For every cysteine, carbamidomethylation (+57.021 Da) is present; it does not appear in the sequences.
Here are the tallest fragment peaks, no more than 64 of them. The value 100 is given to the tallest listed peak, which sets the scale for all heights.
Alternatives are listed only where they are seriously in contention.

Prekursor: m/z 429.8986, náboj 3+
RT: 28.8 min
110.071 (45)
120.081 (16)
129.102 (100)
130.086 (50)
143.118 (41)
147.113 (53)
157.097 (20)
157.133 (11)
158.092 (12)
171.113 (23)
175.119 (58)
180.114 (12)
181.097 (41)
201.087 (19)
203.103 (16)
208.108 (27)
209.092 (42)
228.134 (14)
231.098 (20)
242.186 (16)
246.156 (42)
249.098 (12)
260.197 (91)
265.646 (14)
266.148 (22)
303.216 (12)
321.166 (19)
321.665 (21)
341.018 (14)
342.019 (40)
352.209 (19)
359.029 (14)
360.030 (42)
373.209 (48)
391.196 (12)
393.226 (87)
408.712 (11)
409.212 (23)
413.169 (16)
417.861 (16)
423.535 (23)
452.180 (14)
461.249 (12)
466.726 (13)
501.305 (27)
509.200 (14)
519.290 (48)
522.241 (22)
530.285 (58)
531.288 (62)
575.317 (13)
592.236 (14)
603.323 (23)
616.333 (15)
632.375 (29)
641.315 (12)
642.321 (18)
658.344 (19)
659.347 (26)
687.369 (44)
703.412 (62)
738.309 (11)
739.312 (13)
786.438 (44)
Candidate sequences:
#1 TTEAVVADKPEK - 0.99
Mods: none
Monoisotopic mass: 1286.6718 Da
Explained intensity: 22%
Bonds covered: 7 of 11
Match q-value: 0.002
Protein: Chaperonin GroEL 2 (groEL2, P9WPE7)
Protein's organism: Mycobacterium tuberculosis
Observed mass: 1286.674 Da
Termini: one end was not made by the enzyme
Order not shown by the fragments: E3-V5, P10-E11
Peak labels: 147.113 y1 +K, 373.209 y3 +PE, 501.305 y4 +K, 616.333 y5 +D, 687.369 y6 +A, 786.438 y7 +V, 203.103 b2 +TT, 129.102 y1-H2O, 130.086 y1-NH3

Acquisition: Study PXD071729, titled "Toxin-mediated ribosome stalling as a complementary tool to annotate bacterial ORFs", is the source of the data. Derived from Mycobacterium tuberculosis H37Rv. Protease for the digest: trypsin. For these measurements the instrument was Orbitrap Eclipse.